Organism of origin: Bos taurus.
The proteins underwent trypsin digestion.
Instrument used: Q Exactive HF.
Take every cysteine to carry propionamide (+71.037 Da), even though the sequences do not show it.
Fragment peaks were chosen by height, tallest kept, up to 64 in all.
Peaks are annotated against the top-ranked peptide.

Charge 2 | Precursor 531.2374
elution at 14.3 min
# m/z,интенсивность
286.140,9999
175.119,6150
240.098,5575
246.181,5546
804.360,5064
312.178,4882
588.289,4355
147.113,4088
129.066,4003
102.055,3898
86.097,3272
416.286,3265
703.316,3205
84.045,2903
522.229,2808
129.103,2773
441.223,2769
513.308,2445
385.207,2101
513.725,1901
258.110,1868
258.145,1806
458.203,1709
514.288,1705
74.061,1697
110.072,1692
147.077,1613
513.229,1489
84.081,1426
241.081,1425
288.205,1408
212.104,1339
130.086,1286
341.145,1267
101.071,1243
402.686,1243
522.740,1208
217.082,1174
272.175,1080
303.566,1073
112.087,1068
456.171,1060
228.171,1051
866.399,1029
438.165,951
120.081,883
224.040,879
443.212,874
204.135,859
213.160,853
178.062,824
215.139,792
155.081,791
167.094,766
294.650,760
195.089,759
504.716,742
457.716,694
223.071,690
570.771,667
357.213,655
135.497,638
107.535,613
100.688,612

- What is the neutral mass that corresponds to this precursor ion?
  Subtract 1.00728 from the m/z and multiply the result by 2: 1060.460 Da.

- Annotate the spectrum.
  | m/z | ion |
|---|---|
| 175.119 | y1+ |
| 312.178 | y2+ |
| 441.223 | y3+ |
| 588.289 | y4+ |
| 294.650 | y4++ |
| 703.316 | y5+ |
| 804.360 | y6+ |
| 402.686 | y6++ |
| 258.110 | b2+ |
| 458.203 | y7-NH3++ |
| 240.098 | b2-H2O+ |
| 241.081 | b2-NH3+ |
| 341.145 | b3-H2O+ |
| 456.171 | b4-H2O+ |
| 102.055 | a1+ |
| 522.229 | prec-H2O++ |
| 217.082 | internal TD |
| 74.061 | imm T |
| 84.045 | imm E-H2O |
| 101.071 | imm Q |
| 110.072 | imm H |
| 112.087 | imm R-NH3 |
| 120.081 | imm F |

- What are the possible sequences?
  {"EQTDFEHR": "99%"}

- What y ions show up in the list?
  y1, y2, y3, y4, y5 and y6.